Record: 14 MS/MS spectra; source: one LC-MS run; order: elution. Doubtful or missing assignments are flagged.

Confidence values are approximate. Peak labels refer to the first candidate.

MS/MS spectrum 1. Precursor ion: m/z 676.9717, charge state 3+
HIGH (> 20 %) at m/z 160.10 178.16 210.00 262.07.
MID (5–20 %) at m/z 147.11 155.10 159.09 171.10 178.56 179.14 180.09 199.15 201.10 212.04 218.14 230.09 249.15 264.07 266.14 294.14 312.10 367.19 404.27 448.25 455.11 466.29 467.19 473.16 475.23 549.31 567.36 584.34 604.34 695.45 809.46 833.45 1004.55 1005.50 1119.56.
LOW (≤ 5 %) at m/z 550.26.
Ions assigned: {"y1": 147.11, "y2": 218.14, "y3": 404.27, "y4": 475.23, "y5": 604.34, "y7": 833.45, "y9": 1004.55, "y10": 1119.56, "b2": 266.14, "b3": 367.19, "b4": 466.29, "b5": 567.36, "b6": 695.45, "b7": 809.46, "y2-NH3": 201.10, "b2-NH3": 249.15, "b4-H2O": 448.25, "b5-H2O": 549.31, "imm(W)": 159.09, "b4 iso1": 467.19}
Sequence: HQTVTQNTN[+0.9840]GNNDEAWAK (prob. 0.75); or HQTVTQNTNGN[+0.9840]NDEAWAK (prob. 0.20)
The peaks do not settle the modification site.

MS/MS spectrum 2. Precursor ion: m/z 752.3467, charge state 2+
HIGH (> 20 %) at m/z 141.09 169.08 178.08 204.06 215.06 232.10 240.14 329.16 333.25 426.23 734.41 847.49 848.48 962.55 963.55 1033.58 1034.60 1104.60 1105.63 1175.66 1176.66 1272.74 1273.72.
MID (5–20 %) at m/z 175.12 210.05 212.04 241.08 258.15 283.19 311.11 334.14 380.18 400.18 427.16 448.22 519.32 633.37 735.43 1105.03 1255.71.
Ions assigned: {"y1": 175.12, "y3": 333.25, "y4": 448.22, "y5": 519.32, "y6": 633.37, "y7": 734.41, "y8": 847.49, "y9": 962.55, "y10": 1033.58, "y11": 1104.60, "y12": 1175.66, "y13": 1272.74, "b3": 232.10, "b4": 329.16, "b5": 400.18, "y2-H2O": 258.15, "y13-NH3": 1255.71, "b4-H2O": 311.11, "a3": 204.06, "y7 iso1": 735.43, "y8 iso1": 848.48, "y9 iso1": 963.55, "y10 iso1": 1034.60, "y12 iso1": 1176.66, "y13 iso1": 1273.72}
Sequence: GACPAAADLTNADGTR (prob. 0.99)

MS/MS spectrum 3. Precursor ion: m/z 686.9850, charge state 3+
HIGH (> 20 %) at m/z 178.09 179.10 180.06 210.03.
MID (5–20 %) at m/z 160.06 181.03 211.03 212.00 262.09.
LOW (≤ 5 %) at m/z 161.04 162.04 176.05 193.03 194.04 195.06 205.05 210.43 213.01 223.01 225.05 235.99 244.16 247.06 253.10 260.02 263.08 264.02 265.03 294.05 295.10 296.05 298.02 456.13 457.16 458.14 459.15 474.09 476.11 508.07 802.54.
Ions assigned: {"y2": 244.16, "b2": 253.10, "a2": 225.05}
Sequence: DHSEETNSDELSKELTPK (prob. 0.70)

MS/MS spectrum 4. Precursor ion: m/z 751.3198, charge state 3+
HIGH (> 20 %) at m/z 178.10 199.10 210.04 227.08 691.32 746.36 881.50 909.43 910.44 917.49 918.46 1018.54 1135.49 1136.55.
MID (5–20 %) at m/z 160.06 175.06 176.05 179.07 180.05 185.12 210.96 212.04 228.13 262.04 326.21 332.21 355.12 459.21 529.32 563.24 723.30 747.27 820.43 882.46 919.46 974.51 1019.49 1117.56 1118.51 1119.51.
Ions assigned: {"y1": 175.06, "y4": 563.24, "y5": 691.32, "y6": 820.43, "y7": 917.49, "y7++": 459.21, "y8": 1018.54, "y9": 1117.56, "b4": 529.32, "b6": 746.36, "b7": 909.43, "b9": 1135.49, "b6 iso1": 747.27, "b7 iso1": 910.44, "y7 iso1": 918.46, "y8 iso1": 1019.49, "y9 iso1": 1118.51, "b9 iso1": 1136.55}
Sequence: [+43.0058]-DRVDC[+57.0215]GYPEVTPEQC[+57.0215]NNR (prob. 0.75)

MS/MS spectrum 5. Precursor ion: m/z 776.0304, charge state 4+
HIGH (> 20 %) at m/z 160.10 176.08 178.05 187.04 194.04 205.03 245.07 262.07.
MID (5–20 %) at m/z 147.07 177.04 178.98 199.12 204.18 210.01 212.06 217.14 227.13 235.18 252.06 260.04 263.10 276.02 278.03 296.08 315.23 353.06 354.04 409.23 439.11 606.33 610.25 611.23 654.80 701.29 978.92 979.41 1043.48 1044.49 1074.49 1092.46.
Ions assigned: none made
Sequence: unknown

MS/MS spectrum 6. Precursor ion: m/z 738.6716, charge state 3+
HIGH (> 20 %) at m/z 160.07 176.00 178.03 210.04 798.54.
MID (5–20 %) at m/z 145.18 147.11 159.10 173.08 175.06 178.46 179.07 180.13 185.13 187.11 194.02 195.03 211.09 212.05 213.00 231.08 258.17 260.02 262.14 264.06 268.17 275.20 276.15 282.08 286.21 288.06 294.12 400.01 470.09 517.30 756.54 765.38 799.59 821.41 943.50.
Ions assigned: {"y1": 147.11, "y2": 275.20, "y4": 517.30, "y7": 798.54, "y15++": 821.41, "b2": 173.08, "b3": 288.06, "y2-NH3": 258.17, "a3": 260.02, "y7 iso1": 799.59}
Sequence: N[+0.9840]GDPSTLC[+57.0215]SGDSSHPALLEQK (prob. 0.70)

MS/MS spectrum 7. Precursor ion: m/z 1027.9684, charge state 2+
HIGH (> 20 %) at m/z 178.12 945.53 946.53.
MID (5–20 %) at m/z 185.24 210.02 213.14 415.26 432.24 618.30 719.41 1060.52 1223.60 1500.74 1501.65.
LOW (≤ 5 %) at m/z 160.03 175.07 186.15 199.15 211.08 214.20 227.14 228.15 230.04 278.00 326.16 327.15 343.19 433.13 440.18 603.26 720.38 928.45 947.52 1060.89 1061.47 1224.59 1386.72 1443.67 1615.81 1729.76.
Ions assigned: {"y1": 175.07, "y4": 432.24, "y6": 618.30, "y7": 719.41, "y9": 945.53, "y10": 1060.52, "y11": 1223.60, "y12": 1386.72, "y13": 1443.67, "y14": 1500.74, "y15": 1615.81, "y16": 1729.76, "b2": 213.14, "b3": 326.16, "y4-NH3": 415.26, "y9-NH3": 928.45, "a2": 185.24, "y4 iso1": 433.13, "y7 iso1": 720.38, "y9 iso1": 946.53, "y11 iso1": 1224.59, "y14 iso1": 1501.65}
Sequence: VLLNDGGYYDPETGEP[+15.9949]GSR (prob. 0.70)

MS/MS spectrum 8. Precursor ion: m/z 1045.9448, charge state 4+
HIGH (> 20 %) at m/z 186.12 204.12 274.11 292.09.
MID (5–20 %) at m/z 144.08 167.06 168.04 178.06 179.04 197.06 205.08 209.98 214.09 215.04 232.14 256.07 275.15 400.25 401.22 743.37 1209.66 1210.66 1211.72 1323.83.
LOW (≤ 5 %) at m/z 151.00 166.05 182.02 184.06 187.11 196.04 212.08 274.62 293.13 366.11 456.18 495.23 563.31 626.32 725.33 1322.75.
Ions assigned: {"y3++": 232.14, "y12++": 725.33, "b2": 274.11, "b2-H2O": 256.07}
Sequence: C[+57.0215]IC[+57.0215]NSGYE[+57.0215]VDSTGKNC[+57.0215]VDINEC[+57.0215]VLNSLLC[+57.0215]DNGQC[+57.0215]R (prob. 0.10); or C[+57.0215]IC[+57.0215]NSGYEVDSTGKNC[+57.0215]VDINE[+57.0215]C[+57.0215]VLNSLLC[+57.0215]DNGQC[+57.0215]R (prob. 0.10); or C[+57.0215]IC[+57.0215]NSGYEVD[+57.0215]STGKNC[+57.0215]VDINEC[+57.0215]VLNSLLC[+57.0215]DNGQC[+57.0215]R (prob. 0.05); or C[+57.0215]IC[+57.0215]NSGYEVDSTGKNC[+57.0215]VD[+57.0215]INEC[+57.0215]VLNSLLC[+57.0215]DNGQC[+57.0215]R (prob. 0.05)
The peaks do not settle the modification site.

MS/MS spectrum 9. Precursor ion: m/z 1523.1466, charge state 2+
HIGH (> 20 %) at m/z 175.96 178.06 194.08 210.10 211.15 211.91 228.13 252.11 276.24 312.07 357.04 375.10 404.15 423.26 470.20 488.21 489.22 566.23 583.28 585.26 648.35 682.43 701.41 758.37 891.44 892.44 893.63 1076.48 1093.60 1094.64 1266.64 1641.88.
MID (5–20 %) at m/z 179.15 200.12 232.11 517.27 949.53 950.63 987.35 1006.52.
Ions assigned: {"y2": 276.24, "y3": 423.26, "y4": 583.28, "y5": 682.43, "y8": 949.53, "y9": 1006.52, "y10": 1093.60, "b3": 375.10, "b4": 488.21, "b5": 648.35, "b8": 891.44, "y4-NH3": 566.23, "y10-NH3": 1076.48, "b2-H2O": 228.13, "b4-H2O": 470.20, "b6-H2O": 701.41, "b7-H2O": 758.37, "y10 iso1": 1094.64}
Sequence: [+57.0215]-STELC[+57.0215]AGDLAGGTDSC[+57.0215]QGDSGGPLVC[+57.0215]FEK (prob. 0.35)

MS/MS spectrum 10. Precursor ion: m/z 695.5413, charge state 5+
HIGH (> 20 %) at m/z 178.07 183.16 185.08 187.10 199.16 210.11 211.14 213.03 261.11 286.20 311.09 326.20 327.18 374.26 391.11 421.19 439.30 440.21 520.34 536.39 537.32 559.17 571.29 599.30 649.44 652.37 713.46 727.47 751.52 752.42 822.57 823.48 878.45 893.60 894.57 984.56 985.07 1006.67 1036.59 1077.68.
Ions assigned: {"y2": 261.11, "y3": 374.26, "y5": 652.37, "y6": 751.52, "y7": 822.57, "y8": 893.60, "y9": 1006.67, "y10": 1077.68, "b2": 211.14, "b4": 439.30, "b5": 536.39, "b6": 649.44, "b11++": 599.30, "b16++": 878.45, "b18++": 984.56, "y4-NH3": 520.34, "b4-H2O": 421.19, "a2": 183.16, "y7 iso1": 823.48, "y8 iso1": 894.57}
Sequence: IPLDPIAGYKEPAC[+57.0215]DDPDTEQAALAAVDYINK (prob. 0.99)

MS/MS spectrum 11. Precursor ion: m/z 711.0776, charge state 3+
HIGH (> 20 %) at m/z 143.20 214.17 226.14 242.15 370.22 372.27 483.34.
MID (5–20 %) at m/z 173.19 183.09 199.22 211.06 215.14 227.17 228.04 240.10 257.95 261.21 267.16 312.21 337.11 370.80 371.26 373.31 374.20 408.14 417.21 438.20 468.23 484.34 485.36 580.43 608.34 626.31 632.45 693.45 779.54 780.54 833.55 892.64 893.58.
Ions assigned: {"y3": 372.27, "y4": 485.36, "y5": 632.45, "y6": 779.54, "y7": 892.64, "b2": 242.15, "b3": 370.22, "b4": 483.34, "b5": 580.43, "b6": 693.45, "y4-NH3": 468.23, "b8-H2O": 833.55, "a1": 143.20, "a2": 214.17, "y3 iso1": 373.31, "b4 iso1": 484.34}
Sequence: [+57.0215]-IAQLPLTGSTSIIFFLPQK (prob. 0.75)

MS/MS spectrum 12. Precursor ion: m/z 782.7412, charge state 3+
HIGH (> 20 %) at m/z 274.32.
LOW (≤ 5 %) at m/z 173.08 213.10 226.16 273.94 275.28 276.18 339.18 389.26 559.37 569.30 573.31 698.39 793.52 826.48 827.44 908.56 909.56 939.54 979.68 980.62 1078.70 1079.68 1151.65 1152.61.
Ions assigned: {"y3": 389.26, "y5": 559.37, "y7": 793.52, "y8": 908.56, "y10": 1078.70, "b2": 226.16, "b5": 569.30, "b6": 698.39, "b7": 826.48, "b8": 939.54, "b7 iso1": 827.44}
Sequence: PQITEEQLETVVADFSGLLEK (prob. 0.90)

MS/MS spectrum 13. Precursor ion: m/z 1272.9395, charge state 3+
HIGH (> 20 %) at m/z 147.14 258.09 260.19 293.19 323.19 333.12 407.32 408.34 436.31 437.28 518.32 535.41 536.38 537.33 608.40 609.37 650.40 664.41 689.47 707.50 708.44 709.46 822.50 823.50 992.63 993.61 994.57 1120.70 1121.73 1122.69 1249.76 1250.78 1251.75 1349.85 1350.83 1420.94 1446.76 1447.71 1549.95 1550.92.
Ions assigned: {"y1": 147.14, "y2": 260.19, "y3": 407.32, "y4": 536.38, "y5": 664.41, "y8": 992.63, "y9": 1120.70, "y10": 1249.76, "b6": 608.40, "b7": 707.50, "b8": 822.50, "b11": 1122.69, "b7-H2O": 689.47, "y4 iso1": 537.33}
Sequence: ATPPQIVN[+0.9840]GDQYC[+57.0215]GDYELFVEAVEQNTLQEFLK (prob. 0.45); or ATPPQIVNGDQYC[+57.0215]GDYELFVEAVEQ[+0.9840]NTLQEFLK (prob. 0.20); or ATPPQIVNGDQYC[+57.0215]GDYELFVEAVEQN[+0.9840]TLQEFLK (prob. 0.15)
The peaks do not settle the modification site.

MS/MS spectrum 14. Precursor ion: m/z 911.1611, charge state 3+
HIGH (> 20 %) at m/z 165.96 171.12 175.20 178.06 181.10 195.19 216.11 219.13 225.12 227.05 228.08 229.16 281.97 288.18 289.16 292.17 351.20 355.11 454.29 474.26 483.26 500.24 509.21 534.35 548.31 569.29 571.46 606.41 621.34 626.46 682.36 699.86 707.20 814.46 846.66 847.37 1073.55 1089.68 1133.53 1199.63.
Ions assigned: none made
Sequence: no peptide assigned

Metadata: Proteins were digested with trypsin. Fragmentation technique: HCD. MS2 resolution: low (0.5 m/z tolerance).